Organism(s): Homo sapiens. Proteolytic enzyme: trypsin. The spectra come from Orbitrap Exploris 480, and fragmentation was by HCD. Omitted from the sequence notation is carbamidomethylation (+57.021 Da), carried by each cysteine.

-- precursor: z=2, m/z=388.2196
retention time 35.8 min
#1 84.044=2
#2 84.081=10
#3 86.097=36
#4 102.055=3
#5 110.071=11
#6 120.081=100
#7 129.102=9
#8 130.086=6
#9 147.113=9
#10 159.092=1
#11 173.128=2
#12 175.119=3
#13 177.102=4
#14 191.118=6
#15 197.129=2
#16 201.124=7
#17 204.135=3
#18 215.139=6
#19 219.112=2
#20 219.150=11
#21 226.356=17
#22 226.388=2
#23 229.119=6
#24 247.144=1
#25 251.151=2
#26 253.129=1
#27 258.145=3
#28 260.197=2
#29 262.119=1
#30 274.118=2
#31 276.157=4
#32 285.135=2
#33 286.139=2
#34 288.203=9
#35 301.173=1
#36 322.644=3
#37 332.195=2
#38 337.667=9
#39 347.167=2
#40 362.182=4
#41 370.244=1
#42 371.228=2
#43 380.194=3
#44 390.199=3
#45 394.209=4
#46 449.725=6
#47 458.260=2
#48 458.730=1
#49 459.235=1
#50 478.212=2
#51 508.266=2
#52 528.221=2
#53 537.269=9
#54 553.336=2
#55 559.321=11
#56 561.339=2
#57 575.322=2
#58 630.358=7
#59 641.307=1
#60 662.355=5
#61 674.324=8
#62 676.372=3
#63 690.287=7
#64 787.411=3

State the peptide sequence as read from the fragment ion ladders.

The precursor, m/z 388.2196 with charge state 2+, has neutral mass 774.425 Da.

The y series goes from the C-terminus, and its starting value is water plus a proton (19.018):
y1 147.113: +128.095 = K
y2 204.135: +57.022 = G
y? 575.322: +371.187 = an unresolved gap
Interval from the last y ion to the full peptide (MH+): 200.11 = possibly L/I + S, or T + V (order not shown)

Starting from a proton (1.007), the b series reads from the N-terminus:
b2 201.124: +200.117 = possibly L/I + S, or T + V (order not shown)
b3 258.145: +57.021 = G
b4 371.228: +113.083 = L/I
b5 458.260: +87.032 = S
Subtract the last b ion from the whole peptide (MH+, less water): 299.16 = possibly L/I + W (order not shown)

b 458.260 plus y 204.135 differs from the neutral mass plus two protons by 114.04 = N

From these steps alone: [gap 200.117]GLSNGK. Any L could be I.

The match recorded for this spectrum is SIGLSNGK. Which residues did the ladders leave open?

- SI: calculated 200.116, observed 200.117
The peptide's calculated mass is 774.424 Da.

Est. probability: 95%
Peak assignments: 84.081 is immonium K-NH3, 86.097 is immonium L/I, 129.102 is y1-H2O, 130.086 is y1-NH3, 147.113 is y1, 173.128 is a2, 201.124 is b2, 204.135 is y2, 258.145 is b3, 371.228 is b4, 458.260 is b5, 575.322 is y6
Probable co-eluting peptide: FVEIHFNEK/3 at m/z 388.20, with 247.144 is b2, 276.157 is y2, 390.199 is y3, 537.269 is y4, 674.324 is y5, 787.411 is y6